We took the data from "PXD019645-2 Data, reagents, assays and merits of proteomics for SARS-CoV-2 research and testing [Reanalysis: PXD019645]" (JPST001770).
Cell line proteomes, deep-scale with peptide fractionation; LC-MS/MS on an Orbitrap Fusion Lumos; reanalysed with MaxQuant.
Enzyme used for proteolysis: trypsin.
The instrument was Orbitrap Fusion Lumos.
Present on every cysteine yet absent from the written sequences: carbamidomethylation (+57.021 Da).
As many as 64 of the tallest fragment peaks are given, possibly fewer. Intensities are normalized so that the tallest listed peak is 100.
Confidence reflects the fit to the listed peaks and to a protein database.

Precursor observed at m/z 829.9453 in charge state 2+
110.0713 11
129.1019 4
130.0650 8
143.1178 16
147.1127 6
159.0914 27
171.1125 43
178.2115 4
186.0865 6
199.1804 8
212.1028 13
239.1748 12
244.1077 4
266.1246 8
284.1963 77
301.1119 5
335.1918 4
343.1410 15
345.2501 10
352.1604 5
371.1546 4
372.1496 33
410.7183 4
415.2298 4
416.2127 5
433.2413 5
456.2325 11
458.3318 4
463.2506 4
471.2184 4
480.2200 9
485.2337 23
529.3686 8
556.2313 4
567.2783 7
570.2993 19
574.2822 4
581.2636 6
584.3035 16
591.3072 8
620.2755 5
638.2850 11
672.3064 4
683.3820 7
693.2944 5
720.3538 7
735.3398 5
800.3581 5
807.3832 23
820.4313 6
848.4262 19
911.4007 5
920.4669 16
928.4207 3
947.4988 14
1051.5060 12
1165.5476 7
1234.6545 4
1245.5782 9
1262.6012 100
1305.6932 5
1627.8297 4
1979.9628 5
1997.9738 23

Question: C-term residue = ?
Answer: That is lysine (K).

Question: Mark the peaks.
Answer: 147.11 y1 +K | 335.19 y3 +ST | 463.25 y4 +Q | 591.31 y5 +Q | 720.35 y6 +E | 807.38 y7 +S | 920.47 y8 +L | 1051.51 y9 +M | 1165.55 y10 +N | 1262.60 y11 +P | 171.11 b2 +AV | 284.20 b3 +L | 129.10 y1-H2O | 574.28 y5-NH3 | 1245.58 y11-NH3 | 143.12 a2 | 212.10 internal PN | 343.14 internal PNM

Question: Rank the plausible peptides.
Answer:
  AVLIPNMLSEQQSTK [99%]